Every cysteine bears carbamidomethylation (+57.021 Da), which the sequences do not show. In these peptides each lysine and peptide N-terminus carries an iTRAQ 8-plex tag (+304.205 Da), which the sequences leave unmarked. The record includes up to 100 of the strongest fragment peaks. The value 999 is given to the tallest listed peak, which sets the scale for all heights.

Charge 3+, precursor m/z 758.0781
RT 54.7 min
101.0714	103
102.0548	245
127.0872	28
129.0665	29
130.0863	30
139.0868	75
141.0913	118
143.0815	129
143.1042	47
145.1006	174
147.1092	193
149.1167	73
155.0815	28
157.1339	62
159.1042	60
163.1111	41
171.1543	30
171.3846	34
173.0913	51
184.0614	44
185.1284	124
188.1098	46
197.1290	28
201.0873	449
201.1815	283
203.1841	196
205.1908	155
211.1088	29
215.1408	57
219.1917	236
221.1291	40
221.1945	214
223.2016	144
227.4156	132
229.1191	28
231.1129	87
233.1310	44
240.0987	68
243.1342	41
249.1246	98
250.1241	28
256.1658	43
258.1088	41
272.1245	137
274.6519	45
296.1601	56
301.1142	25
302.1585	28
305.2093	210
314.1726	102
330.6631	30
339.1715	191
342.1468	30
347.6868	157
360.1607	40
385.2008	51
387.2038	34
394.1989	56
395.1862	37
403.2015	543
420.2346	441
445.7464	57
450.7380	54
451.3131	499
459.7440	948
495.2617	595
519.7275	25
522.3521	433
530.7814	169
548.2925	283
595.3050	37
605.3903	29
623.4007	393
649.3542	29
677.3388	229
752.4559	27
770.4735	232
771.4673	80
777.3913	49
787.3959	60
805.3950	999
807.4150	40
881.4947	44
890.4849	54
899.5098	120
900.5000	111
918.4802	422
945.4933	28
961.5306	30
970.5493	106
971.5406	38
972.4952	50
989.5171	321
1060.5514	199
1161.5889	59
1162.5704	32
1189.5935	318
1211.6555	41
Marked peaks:
- y1 +K, 451.3131
- y2 +A, 522.3521
- y3 +T, 623.4007
- y4 +F, 770.4735
- y5 +E, 899.5098
- y6 +A, 970.5493
- b1 +N(deam), 420.2346
- b2 +Q, 548.2925
- b3 +E, 677.3388
- b4 +Q, 805.3950
- b5 +L, 918.4802
- b6 +A, 989.5171
- b7 +A, 1060.5514
- b8 +E, 1189.5935
- y3-18, 605.3903
- y4-18, 752.4559
- y5-18, 881.4947
- b6-17, 972.4952
- a5, 890.4849
- int(LAA), 256.1658
- int(AAE), 272.1245
- Imm-Q, 101.0714
- Imm-E, 102.0548
- tag ion, 305.2093
Interpretation: N(deam)QEQLAAELAEFTAK, probability 99%
Modifications: deamidation on N1; Explained intensity: 43%; Backbone bonds with an ion: 14 of 14; Neutral mass: 2271.212 Da

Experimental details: Sample: Capra hircus. Recorded for this sample: strain: Anhui white goat; material: ovary; itraq mix: prepubertal and pubertal ovaries. Proteolytic enzyme: trypsin. Instrument = Q Exactive HF.